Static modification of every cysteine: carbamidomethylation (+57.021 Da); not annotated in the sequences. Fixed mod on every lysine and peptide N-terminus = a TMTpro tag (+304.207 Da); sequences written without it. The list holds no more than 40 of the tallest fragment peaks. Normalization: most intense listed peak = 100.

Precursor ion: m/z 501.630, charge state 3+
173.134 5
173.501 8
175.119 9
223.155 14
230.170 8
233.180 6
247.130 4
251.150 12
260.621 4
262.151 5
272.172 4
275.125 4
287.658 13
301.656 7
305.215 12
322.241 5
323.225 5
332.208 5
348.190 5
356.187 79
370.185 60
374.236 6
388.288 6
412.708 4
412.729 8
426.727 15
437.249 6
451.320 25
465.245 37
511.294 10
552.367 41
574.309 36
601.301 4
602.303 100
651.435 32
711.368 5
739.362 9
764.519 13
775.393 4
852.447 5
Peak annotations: 451.320 (y1 +K), 552.367 (y2 +T), 651.435 (y3 +V), 764.519 (y4 +L), 465.245 (b1 +C), 602.303 (b2 +H), 301.656 (b2^2), 739.362 (b3 +H), 370.185 (b3^2), 852.447 (b4 +L), 426.727 (b4^2), 437.249 (a1), 574.309 (a2), 711.368 (a3), 223.155 (internal HL-28), 247.130 (internal HH-28), 251.150 (internal HL), 275.125 (internal HH), 305.215 (tag ion)
Peptide candidates: {"CHHLVTK": "99%"}
Theoretical neutral mass: 1501.8684 Da; Intensity explained: 68%; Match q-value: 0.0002; Source protein: Tyrosine 3-monooxygenase (Th, P04177); Residues: 177-183

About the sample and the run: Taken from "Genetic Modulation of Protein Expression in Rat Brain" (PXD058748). Sample species: Rattus norvegicus. Experimental condition: material: whole brain. The enzyme used for digestion was trypsin. Data were collected with HCD fragmentation on Orbitrap Fusion.